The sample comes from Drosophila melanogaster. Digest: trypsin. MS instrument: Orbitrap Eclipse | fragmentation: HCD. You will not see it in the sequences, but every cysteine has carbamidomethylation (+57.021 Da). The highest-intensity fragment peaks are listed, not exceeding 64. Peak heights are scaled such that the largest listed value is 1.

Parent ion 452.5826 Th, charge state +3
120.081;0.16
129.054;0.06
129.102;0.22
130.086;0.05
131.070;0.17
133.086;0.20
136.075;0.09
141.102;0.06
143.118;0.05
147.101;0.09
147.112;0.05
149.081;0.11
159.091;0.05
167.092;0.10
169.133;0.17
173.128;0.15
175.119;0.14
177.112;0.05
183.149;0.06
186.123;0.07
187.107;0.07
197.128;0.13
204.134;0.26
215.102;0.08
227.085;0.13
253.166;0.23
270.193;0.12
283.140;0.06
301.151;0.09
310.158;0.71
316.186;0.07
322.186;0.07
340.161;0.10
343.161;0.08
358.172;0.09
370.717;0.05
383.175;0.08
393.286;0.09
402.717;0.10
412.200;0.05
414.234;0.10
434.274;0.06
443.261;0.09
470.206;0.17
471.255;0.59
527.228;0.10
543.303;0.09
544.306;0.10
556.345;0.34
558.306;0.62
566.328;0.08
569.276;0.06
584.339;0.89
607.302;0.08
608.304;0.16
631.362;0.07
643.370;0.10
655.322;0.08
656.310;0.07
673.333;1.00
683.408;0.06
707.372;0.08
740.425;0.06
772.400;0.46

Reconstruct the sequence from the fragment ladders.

The precursor sits at m/z 452.5826 with charge 3+, so the neutral mass is 1354.726 Da.

y series, C-terminal residue first, counted from water plus a proton (19.018):
y1 147.112: +128.094 = K
y2 204.134: +57.022 = G
y3 558.306: +354.172 = K(+226.08)
y4 673.333: +115.027 = D
y5 772.400: +99.067 = V
Difference between MH+ and the last y ion: 583.33 = residues not identified by this step

b series, read from the N-terminus, starting from a proton (1.007):
b2 186.123: +185.116 = a gap consistent with G + K
b3 301.151: +115.028 = D
b4 414.234: +113.083 = L/I
b5 471.255: +57.021 = G
b6 584.339: +113.084 = L/I
b7 683.408: +99.069 = V

Result: <185.116>DLGLVDK(bio)GK, incomplete where a mass is shown. Mass does not tell L from I, so L stands for either.

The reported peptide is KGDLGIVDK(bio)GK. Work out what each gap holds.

The gap of 185.116 is KG, calculated 185.116.
The peptide's calculated mass is 1354.728 Da.

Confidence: 90%
What each peak is:
129.102 y1-H2O
130.086 y1-NH3
147.112 y1
186.123 b2
187.107 y2-NH3
204.134 y2
215.102 int(VD)
283.140 b3-H2O
301.151 b3
343.161 int(GDLG)
412.200 int(K(bio)G)
414.234 b4
443.261 a5
470.206 int(DK(bio))
471.255 b5
527.228 int(DK(bio)G)
556.345 a6
558.306 y3
566.328 b6-H2O
569.276 int(VDK(bio))
584.339 b6
655.322 y4-H2O
656.310 y4-NH3
673.333 y4
683.408 b7
772.400 y5